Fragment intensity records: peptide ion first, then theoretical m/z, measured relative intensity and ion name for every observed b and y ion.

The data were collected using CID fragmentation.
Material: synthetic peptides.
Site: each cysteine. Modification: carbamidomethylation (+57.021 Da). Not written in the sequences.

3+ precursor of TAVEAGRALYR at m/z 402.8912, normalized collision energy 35
173.092 [0.11] (b2+), 175.119 [0.01] (y1+), 226.137 [0.01] (y3++), 272.160 [0.02] (b3+), 338.182 [0.01] (y2+), 339.706 [0.01] (y5++),
343.185 [0.01] (b7++), 368.217 [0.02] (y6++), 378.704 [0.01] (b8++), 401.203 [0.01] (b4+), 435.246 [0.01] (b9++), 451.266 [0.01] (y3+),
468.257 [0.15] (y8++), 472.240 [0.01] (b5+), 517.791 [1.00] (y9++), 522.303 [0.01] (y4+), 553.309 [0.04] (y10++), 678.405 [0.01] (y5+),
685.363 [0.01] (b7+), 735.426 [0.01] (y6+), 756.400 [0.01] (b8+)

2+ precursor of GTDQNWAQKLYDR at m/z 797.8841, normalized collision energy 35
274.103 [0.01] (b3+), 290.146 [0.10] (y2+), 402.162 [0.04] (b4+), 447.246 [0.02] (y7++), 453.209 [0.61] (y3+), 515.241 [0.01] (b9++),
516.205 [0.05] (b5+), 540.285 [0.06] (y8++), 566.293 [0.73] (y4+), 571.783 [0.01] (b10++), 597.307 [0.15] (y9++), 653.315 [0.32] (b11++),
661.336 [1.00] (y10++), 694.388 [0.51] (y5+), 702.284 [0.13] (b6+), 710.828 [0.08] (b12++), 718.849 [0.50] (y11++), 769.373 [0.12] (y12++),
773.321 [0.07] (b7+), 822.447 [0.48] (y6+), 893.484 [0.98] (y7+), 901.380 [0.12] (b8+), 1029.475 [0.09] (b9+), 1079.563 [0.56] (y8+),
1142.559 [0.38] (b10+), 1193.606 [0.31] (y9+), 1305.622 [0.14] (b11+), 1321.665 [0.03] (y10+), 1420.649 [0.44] (b12+), 1436.692 [0.02] (y11+)

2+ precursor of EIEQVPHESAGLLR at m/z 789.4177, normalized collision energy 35
243.134 [0.01] (b2+), 288.203 [0.01] (y2+), 372.177 [0.01] (b3+), 373.214 [0.01] (y7++), 401.287 [0.01] (y3+), 417.211 [0.01] (b7++),
458.309 [0.01] (y4+), 490.270 [0.03] (y9++), 500.235 [0.04] (b4+), 525.249 [0.01] (b9++), 529.346 [0.02] (y5+), 539.804 [0.01] (y10++),
560.767 [0.01] (b10++), 599.304 [0.11] (b5+), 603.833 [0.01] (y11++), 616.378 [0.06] (y6+), 645.820 [0.01] (b12++), 668.354 [0.05] (y12++),
696.356 [0.01] (b6+), 702.362 [0.01] (b13++), 724.896 [0.02] (y13++), 745.420 [0.05] (y7+), 833.415 [0.01] (b7+), 882.479 [0.02] (y8+),
962.458 [0.04] (b8+), 979.532 [1.00] (y9+), 1049.490 [0.01] (b9+), 1078.600 [0.07] (y10+), 1120.527 [0.01] (b10+), 1177.548 [0.01] (b11+),
1206.659 [0.01] (y11+), 1290.632 [0.01] (b12+), 1335.702 [0.01] (y12+), 1403.717 [0.01] (b13+), 1448.786 [0.01] (y13+)

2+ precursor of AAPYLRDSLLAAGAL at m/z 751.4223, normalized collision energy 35
240.134 [0.01] (b3+), 260.160 [0.02] (y3+), 331.198 [0.07] (y4+), 402.235 [0.08] (y5+), 403.198 [0.02] (b4+), 494.267 [0.01] (b9++),
515.319 [0.09] (y6+), 516.282 [0.03] (b5+), 550.327 [0.01] (y11++), 550.809 [0.09] (b10++), 586.327 [0.20] (b11++), 621.846 [0.27] (b12++),
628.403 [0.03] (y7+), 650.356 [0.68] (b13++), 672.383 [0.07] (b6+), 680.385 [0.49] (y13++), 685.875 [1.00] (b14++), 715.435 [0.01] (y8+),
787.410 [0.02] (b7+), 830.462 [0.01] (y9+), 874.442 [0.03] (b8+), 986.563 [0.02] (y10+), 987.526 [0.14] (b9+), 1099.647 [0.02] (y11+),
1100.610 [0.28] (b10+), 1171.647 [0.24] (b11+), 1242.684 [0.11] (b12+), 1262.710 [0.01] (y12+), 1299.706 [0.01] (b13+), 1359.763 [0.01] (y13+),
1370.743 [0.01] (b14+)

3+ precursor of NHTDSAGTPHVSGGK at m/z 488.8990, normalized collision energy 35
147.113 [0.08] (y1+), 174.598 [0.01] (y4++), 204.134 [0.04] (y2+), 224.132 [0.02] (y5++), 252.109 [0.37] (b2+), 261.156 [0.03] (y3+),
278.112 [0.02] (b5++), 292.661 [0.05] (y6++), 313.630 [0.06] (b6++), 341.188 [1.00] (y7++), 342.141 [0.19] (b7++), 348.188 [0.12] (y4+),
353.157 [0.06] (b3+), 392.665 [0.08] (b8++), 420.222 [0.46] (y9++), 441.191 [0.17] (b9++), 447.256 [0.70] (y5+), 455.741 [0.16] (y10++),
499.257 [0.23] (y11++), 509.720 [0.10] (b10++), 555.216 [0.18] (b5+), 559.255 [0.28] (b11++), 584.315 [0.37] (y6+), 602.771 [0.22] (b12++),
607.294 [0.98] (y13++), 626.253 [0.39] (b6+), 631.281 [0.08] (b13++), 659.792 [0.29] (b14++), 681.368 [0.46] (y7+), 683.274 [0.35] (b7+),
782.416 [0.01] (y8+), 784.322 [0.15] (b8+), 839.437 [0.04] (y9+), 881.375 [0.02] (b9+), 1018.434 [0.02] (b10+)

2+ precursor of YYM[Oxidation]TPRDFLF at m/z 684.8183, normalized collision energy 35
279.170 [0.13] (y2+), 327.134 [0.18] (b2+), 349.187 [0.01] (y5++), 426.239 [0.03] (y3+), 448.237 [0.01] (y7++), 472.203 [0.03] (b7++),
474.169 [0.21] (b3+), 521.755 [0.18] (y8++), 541.266 [0.01] (y4+), 545.737 [0.26] (b8++), 575.217 [0.20] (b4+), 602.279 [1.00] (b9++),
603.287 [0.46] (y9++), 672.270 [0.02] (b5+), 697.367 [0.04] (y5+), 794.420 [0.86] (y6+), 828.371 [0.08] (b6+), 895.467 [0.78] (y7+),
943.398 [0.12] (b7+), 1042.503 [0.69] (y8+), 1090.466 [0.37] (b8+), 1203.550 [0.41] (b9+), 1205.566 [0.03] (y9+)

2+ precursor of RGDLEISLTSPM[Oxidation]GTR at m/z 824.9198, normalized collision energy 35
276.167 [0.02] (y2+), 329.157 [0.92] (b3+), 333.188 [0.07] (y3+), 383.182 [0.01] (y7++), 386.203 [0.04] (b7++), 439.724 [0.02] (y8++),
442.241 [0.08] (b4+), 480.223 [0.04] (y4+), 483.240 [0.01] (y9++), 493.269 [0.03] (b9++), 539.782 [0.02] (y10++), 571.283 [0.64] (b5+),
577.276 [0.16] (y5+), 585.312 [0.06] (b11++), 604.303 [0.06] (y11++), 664.308 [0.21] (y6+), 684.367 [0.29] (b6+), 687.340 [0.09] (b13++),
718.359 [0.14] (y13++), 737.864 [0.05] (b14++), 746.869 [0.08] (y14++), 765.356 [0.16] (y7+), 771.400 [1.00] (b7+), 878.440 [0.08] (y8+),
884.484 [0.24] (b8+), 965.472 [0.11] (y9+), 985.531 [0.40] (b9+), 1072.563 [0.58] (b10+), 1078.556 [0.38] (y10+), 1169.616 [0.02] (b11+),
1207.599 [0.10] (y11+), 1316.651 [0.09] (b12+), 1320.683 [0.95] (y12+), 1373.673 [0.05] (b13+), 1435.710 [0.04] (y13+), 1474.721 [0.15] (b14+),
1492.731 [0.09] (y14+)